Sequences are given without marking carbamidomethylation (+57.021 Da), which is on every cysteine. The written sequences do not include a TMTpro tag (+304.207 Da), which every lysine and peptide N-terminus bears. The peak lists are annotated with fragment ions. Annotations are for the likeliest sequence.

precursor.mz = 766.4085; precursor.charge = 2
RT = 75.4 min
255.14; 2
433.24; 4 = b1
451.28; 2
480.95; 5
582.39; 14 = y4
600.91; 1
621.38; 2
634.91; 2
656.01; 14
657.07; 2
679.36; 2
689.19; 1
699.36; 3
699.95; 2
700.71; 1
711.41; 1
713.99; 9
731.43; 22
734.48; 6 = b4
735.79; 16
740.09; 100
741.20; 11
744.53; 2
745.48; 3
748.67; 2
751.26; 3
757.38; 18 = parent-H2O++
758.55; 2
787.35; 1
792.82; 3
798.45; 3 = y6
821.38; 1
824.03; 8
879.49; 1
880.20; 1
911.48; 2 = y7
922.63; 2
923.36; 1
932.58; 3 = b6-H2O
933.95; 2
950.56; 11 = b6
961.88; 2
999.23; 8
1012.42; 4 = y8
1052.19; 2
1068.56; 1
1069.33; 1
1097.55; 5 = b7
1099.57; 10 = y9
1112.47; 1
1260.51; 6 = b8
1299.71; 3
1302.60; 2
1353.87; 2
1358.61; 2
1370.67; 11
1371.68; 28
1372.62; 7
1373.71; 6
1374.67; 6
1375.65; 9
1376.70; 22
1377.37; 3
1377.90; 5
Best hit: QSTLSEFYPR
Assignment confidence: very strong, 99%
Chemical formula: C63[13C]7H107N15[15N]2O21
Monoisotopic mass: 1530.8003 Da
Intensity explained: 20%
Specificity: one end was not made by the enzyme

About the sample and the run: Origin (species): Mus musculus. Proteomics part of a multi-omics study of retinal aging across nine genetically diverse mouse strains (C57BL/6J, 129S1/SvImJ, NZO/HlLtJ, WSB/EiJ, CAST/EiJ, PWK/PhJ, NOD/ShiLtJ, A/J, BALB/cJ) at 4, 12 and 18+ months in both sexes. Retinal samples were randomized into TMTpro 16-plex multiplexes with a pooled carrier channel, so each run mixes strains and ages. Conditions of this sample: material: retina; mixed conditions: nine mouse strains at 4, 12 and 18 months, both sexes, plus pooled carrier channel. Proteins were subjected to digestion with trypsin. The fragmentation method was CID, and the measurements were made on Orbitrap Eclipse. Low-resolution MS/MS; allow 0.5 m/z on fragment masses.